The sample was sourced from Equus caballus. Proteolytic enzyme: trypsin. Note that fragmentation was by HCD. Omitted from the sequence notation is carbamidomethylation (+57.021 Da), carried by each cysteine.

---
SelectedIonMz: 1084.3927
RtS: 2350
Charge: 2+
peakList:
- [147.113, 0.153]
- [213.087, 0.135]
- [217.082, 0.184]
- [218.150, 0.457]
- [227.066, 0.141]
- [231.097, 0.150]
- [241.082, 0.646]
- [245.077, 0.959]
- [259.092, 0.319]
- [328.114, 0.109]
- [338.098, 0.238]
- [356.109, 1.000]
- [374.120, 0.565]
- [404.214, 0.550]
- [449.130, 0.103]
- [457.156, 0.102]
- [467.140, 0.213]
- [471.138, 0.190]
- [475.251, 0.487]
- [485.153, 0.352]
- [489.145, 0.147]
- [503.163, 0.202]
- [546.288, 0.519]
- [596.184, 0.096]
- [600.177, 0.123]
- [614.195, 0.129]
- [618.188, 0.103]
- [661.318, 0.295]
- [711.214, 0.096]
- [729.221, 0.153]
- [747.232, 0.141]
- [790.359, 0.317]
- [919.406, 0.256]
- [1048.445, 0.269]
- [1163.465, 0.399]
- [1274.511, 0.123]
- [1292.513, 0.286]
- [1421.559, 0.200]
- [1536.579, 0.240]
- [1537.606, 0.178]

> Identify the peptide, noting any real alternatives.
EEDEEDEEDEEEDAAGQ(deam)AK
Conf.: 0.98

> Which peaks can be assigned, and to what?
147.113 y1+, 218.150 y2+, 404.214 y4+, 475.251 y5+, 546.288 y6+, 661.318 y7+, 790.359 y8+, 919.406 y9+, 1048.445 y10+, 1163.465 y11+, 1292.513 y12+, 1421.559 y13+, 1536.579 y14+, 259.092 b2+, 374.120 b3+, 503.163 b4+, 747.232 b6+, 1274.511 y12-H2O+, 241.082 b2-H2O+, 356.109 b3-H2O+, 485.153 b4-H2O+, 614.195 b5-H2O+, 729.221 b6-H2O+, 231.097 a2+, 217.082 int. ED-CO, 227.066 int. ED-H2O, 245.077 int. ED, 489.145 int. DEED

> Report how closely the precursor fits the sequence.
Theoretical m/z = 1084.3933, thus error = -0.5 ppm.

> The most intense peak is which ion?
m/z 356.109 represents b3-H2O+, namely the first 3 residues (EED), charge 1+ after loss of water.